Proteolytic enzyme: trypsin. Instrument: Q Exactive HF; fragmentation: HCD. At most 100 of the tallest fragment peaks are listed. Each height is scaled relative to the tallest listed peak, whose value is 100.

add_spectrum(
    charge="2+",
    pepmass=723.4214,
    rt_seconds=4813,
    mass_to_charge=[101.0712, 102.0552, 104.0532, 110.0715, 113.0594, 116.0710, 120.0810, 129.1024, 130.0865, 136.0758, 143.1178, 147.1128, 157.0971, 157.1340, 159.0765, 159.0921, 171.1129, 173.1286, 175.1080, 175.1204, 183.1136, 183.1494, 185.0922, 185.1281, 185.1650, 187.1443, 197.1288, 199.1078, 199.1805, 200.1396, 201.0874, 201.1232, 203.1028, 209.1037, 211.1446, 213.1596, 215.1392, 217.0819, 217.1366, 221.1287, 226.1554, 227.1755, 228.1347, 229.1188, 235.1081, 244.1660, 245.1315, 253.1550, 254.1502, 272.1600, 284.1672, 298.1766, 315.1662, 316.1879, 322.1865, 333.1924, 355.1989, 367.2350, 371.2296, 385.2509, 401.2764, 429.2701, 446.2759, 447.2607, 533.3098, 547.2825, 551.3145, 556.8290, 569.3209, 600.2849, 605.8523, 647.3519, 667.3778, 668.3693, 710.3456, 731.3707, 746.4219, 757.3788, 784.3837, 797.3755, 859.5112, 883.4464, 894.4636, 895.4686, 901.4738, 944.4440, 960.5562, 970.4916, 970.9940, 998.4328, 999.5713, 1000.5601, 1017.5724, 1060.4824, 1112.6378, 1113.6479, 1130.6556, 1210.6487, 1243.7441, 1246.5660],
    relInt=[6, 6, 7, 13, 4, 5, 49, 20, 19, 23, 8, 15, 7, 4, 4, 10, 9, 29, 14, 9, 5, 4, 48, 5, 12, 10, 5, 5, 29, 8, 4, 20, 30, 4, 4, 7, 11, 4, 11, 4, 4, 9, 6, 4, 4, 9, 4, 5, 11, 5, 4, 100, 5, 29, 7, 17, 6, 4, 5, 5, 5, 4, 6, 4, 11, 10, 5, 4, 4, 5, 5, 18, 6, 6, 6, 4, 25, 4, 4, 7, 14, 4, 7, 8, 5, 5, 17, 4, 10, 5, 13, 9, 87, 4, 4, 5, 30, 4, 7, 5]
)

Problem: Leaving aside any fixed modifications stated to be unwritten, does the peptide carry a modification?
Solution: No modifications to list.

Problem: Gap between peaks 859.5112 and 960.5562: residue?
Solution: Here the gap is 101.0450, a match for threonine (T) with its residue mass of 101.0477.

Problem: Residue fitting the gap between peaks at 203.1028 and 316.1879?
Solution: The gap comes to 113.0851. The residue that fits is leucine or isoleucine (L/I), residue mass 113.0841.

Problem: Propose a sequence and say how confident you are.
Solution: TTLIGTLVNSLWK
Estimated probability: 99%

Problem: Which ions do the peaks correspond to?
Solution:
129.1024 → y1-H2O
130.0865 → y1-NH3
143.1178 → int. IG-CO
147.1128 → y1
159.0765 → int. GT
159.0921 → W immonium
171.1129 → int. IG
173.1286 → int. SL-CO
175.1080 → a2
183.1136 → int. SL-H2O
185.0922 → b2-H2O
185.1650 → int. LV-CO
187.1443 → int. TL-CO
197.1288 → int. TL-H2O
199.1805 → int. LI-CO
201.1232 → int. SL
203.1028 → b2
213.1596 → int. LV
215.1392 → int. TL
227.1755 → int. LI
254.1502 → int. IGT-H2O
272.1600 → int. IGT
298.1766 → b3-H2O
315.1662 → int. NSL
316.1879 → b3
333.1924 → y2
371.2296 → int. GTLV
401.2764 → a4
429.2701 → b4
446.2759 → y3
533.3098 → y4
556.8290 → y10-H2O²⁺
647.3519 → y5
746.4219 → y6
859.5112 → y7
960.5562 → y8
999.5713 → y9-H2O
1000.5601 → b10
1017.5724 → y9
1112.6378 → y10-H2O
1113.6479 → b11
1130.6556 → y10
1243.7441 → y11